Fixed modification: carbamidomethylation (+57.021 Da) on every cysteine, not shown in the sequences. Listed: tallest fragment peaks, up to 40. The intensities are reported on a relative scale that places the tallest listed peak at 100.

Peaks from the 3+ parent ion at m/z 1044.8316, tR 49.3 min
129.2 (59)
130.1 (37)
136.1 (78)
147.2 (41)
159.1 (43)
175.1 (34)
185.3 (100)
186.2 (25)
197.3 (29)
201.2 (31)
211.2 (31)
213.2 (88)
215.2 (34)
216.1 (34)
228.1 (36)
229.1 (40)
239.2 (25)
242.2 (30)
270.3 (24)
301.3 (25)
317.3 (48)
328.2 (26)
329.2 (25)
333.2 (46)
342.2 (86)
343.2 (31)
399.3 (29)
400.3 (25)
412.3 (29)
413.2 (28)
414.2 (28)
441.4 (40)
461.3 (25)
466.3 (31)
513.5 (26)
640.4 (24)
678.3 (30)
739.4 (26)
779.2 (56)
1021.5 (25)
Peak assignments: 147.2 (y1 +K) | 333.2 (y2 +W) | 461.3 (y3 +Q) | 678.3 (y5 +CG) | 779.2 (y6 +T) | 1021.5 (y8 +NQ) | 213.2 (b2 +IV) | 342.2 (b3 +E) | 441.4 (b4 +V) | 640.4 (b7 +AGA) | 129.2 (y1-H2O) | 185.3 (a2) | 159.1 (imm. W)
What it could be:
- IVEVAGASTASGAIVQQWDNNNQTCGQWK [probable]
Modified residues: only the fixed ones
Chemical formula: C133H206N40O46S
Share of listed intensity explained: 43%
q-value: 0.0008
Observed mass: 3131.473 Da
Residues the ladder does not order: I1-V2, A5-A7, S8-N21, N22-Q23, C25-G26

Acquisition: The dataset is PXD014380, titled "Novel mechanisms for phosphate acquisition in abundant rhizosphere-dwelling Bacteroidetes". Biological source: Flavobacterium sp. 316. Conditions of this sample: strain: DSM2064 (UW101); treatment: phosphate replete; dose: 1.4 mM KH2PO4; medium: Minimal A medium with glucose. The protein sample was treated with trypsin for digestion. Instrument = Orbitrap Fusion ETD. Fragment tolerance: 0.5 m/z.